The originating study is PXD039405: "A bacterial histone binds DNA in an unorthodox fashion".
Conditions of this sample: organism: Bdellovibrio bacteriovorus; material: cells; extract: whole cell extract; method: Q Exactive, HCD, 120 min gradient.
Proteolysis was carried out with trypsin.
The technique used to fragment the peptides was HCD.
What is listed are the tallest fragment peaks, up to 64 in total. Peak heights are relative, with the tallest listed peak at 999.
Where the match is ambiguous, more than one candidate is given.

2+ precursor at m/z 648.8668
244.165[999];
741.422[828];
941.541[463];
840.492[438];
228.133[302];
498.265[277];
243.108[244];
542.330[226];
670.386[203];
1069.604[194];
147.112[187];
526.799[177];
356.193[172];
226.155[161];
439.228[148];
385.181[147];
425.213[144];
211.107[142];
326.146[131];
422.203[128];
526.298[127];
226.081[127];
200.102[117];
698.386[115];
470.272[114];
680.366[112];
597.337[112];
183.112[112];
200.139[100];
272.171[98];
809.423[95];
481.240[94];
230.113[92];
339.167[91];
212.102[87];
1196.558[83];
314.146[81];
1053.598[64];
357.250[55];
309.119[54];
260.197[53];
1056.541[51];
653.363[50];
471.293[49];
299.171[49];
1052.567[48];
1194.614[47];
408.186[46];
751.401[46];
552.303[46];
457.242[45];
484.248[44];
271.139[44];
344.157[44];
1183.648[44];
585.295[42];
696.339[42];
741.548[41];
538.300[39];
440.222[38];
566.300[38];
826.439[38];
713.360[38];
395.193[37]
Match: INQTVAQANIPK
Certainty: 99%
Modified residues: none
Error: -0.5 ppm
Matched intensity: 72%
Backbone bonds with an ion: 11 of 11
Residues the ladder does not order: none
Interpreted peaks: 244.165 -> y2 | 741.422 -> y7 | 941.541 -> y9 | 840.492 -> y8 | 228.133 -> b2 | 243.108 -> int. NQ | 542.330 -> y5 | 670.386 -> y6 | 1069.604 -> y10 | 147.112 -> y1 | 356.193 -> b3 | 226.155 -> y2-H2O | 439.228 -> b4-H2O | 385.181 -> int. AQAN | 211.107 -> b2-NH3 | 326.146 -> int. NQT-H2O | 526.298 -> y10-H2O 2+ | 200.102 -> int. AQ | 200.139 -> a2 | 809.423 -> b8-NH3 | 230.113 -> int. QT | 339.167 -> b3-NH3 | 212.102 -> int. QT-H2O | 314.146 -> int. QAN | 357.250 -> y3 | 653.363 -> y6-NH3 | 471.293 -> y4 | 299.171 -> int. VAQ | 1052.567 -> y10-NH3 | 457.242 -> b4 | 271.139 -> int. AQA | 344.157 -> int. NQT | 1183.648 -> y11 | 538.300 -> b5-H2O | 826.439 -> b8